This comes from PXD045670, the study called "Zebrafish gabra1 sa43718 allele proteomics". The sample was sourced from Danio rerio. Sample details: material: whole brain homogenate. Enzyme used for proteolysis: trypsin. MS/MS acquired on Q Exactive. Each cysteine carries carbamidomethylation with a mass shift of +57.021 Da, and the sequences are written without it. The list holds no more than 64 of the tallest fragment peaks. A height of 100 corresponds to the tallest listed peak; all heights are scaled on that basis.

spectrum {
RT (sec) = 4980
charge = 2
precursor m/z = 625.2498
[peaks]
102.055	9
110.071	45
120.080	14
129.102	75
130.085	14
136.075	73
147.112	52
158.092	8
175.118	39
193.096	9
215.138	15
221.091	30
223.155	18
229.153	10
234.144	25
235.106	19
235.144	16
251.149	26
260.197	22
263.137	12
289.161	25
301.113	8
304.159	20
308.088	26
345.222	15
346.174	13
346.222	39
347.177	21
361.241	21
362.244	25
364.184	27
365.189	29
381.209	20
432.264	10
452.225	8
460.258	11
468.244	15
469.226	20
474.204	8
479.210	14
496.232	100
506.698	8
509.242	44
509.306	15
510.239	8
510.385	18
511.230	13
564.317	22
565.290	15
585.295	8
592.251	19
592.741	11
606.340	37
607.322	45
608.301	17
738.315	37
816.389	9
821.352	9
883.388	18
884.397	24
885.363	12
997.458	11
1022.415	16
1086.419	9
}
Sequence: YGGSM(ox)NDGYGGR (prob. 0.99)
PTMs: oxidation on M5
Chemical formula: C50H72N16O20S
Error: +1.7 ppm
Bonds covered: 8 of 11
Protein match: Heterogeneous nuclear ribonucleoprotein K (hnrnpk, A0A2R8Q139)
Protein's organism: Danio rerio
Order not fixed by the main ion series: G3-S4, N6-D7
Peaks accounted for:
imm Y: 136.075
y1-NH3: 158.092
y1: 175.118
a2: 193.096
b2: 221.091
y3: 289.161
y4: 452.225
y10-NH3^2: 506.698
y5: 509.242
y7: 738.315
y8-CH4SO: 821.352
y8: 885.363
y11: 1086.419